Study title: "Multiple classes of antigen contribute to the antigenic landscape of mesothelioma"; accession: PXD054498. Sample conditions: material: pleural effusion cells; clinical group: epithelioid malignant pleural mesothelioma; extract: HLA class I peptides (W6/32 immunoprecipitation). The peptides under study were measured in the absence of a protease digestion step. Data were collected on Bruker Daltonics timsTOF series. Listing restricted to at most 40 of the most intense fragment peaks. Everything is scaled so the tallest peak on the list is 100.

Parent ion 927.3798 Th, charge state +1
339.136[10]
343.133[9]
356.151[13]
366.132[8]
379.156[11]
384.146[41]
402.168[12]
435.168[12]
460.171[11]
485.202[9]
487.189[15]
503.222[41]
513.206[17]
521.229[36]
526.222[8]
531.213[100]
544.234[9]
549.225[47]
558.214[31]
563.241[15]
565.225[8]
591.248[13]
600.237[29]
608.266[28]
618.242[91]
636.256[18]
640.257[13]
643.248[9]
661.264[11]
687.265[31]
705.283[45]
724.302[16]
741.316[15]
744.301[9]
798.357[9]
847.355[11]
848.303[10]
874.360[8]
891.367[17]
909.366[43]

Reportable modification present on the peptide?
Modifications to report: none.

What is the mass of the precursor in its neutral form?
The neutral mass is 926.373 Da, from (m/z − 1.00728) × 1.

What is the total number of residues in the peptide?
It has 9 residues.

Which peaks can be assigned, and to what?
531.213 -> b6-H2O, 618.242 -> b7-H2O, 549.225 -> b6, 705.283 -> b8-H2O, 909.366 -> prec-H2O, 384.146 -> b5-H2O, 521.229 -> a6, 608.266 -> a7, 636.256 -> b7, 741.316 -> y7, 640.257 -> y6, 402.168 -> b5, 379.156 -> y3, 526.222 -> y4, 565.225 -> y5-H2O

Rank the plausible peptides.
EGTGGFSSW [0.99]